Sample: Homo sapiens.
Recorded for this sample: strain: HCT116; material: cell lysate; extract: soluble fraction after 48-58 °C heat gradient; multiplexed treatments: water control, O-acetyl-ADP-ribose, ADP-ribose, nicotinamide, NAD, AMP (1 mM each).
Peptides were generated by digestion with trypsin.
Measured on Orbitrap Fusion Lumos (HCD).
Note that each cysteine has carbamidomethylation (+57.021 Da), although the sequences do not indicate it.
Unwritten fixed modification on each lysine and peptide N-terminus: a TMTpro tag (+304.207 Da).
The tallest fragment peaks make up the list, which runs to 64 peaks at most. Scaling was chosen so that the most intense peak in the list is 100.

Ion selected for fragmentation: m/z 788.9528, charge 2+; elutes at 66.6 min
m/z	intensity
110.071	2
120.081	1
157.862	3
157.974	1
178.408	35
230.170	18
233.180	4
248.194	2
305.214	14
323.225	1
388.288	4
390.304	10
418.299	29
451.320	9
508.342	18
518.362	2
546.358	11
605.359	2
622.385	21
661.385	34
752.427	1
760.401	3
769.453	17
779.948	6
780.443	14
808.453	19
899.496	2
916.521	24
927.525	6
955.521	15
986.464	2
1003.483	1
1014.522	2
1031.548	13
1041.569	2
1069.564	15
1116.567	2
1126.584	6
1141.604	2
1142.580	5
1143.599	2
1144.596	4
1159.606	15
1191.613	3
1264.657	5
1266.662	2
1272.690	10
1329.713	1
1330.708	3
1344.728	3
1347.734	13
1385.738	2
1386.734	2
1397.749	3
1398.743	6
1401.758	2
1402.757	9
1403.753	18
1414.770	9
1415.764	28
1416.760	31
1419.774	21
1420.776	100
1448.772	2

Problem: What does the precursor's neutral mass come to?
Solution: The value is 1575.891 Da, the product of (m/z − 1.00728) and 2.

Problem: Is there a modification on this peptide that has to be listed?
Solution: No, nothing to report.

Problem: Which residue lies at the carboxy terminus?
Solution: Lysine, symbol K.

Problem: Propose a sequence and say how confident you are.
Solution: LQDFFNGK (prob. 99%)

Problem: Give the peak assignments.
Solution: 661.39 [b3], 418.30 [b1], 916.52 [y5], 622.39 [y3], 808.45 [b4], 508.34 [y2], 769.45 [y4], 1069.56 [b6], 955.52 [b5], 1159.61 [y7], 780.44 [prec-17(2+)], 305.21 [intact tag], 1031.55 [y6], 546.36 [b2], 390.30 [a1], 451.32 [y1], 1126.58 [b7], 927.53 [a5], 779.95 [prec-18(2+)], 1142.58 [y7-17], 518.36 [a2], 899.50 [y5-17], 605.36 [y3-17], 1014.52 [y6-17], 1141.60 [y7-18], 1041.57 [a6], 120.08 [imm. F], 752.43 [y4-17]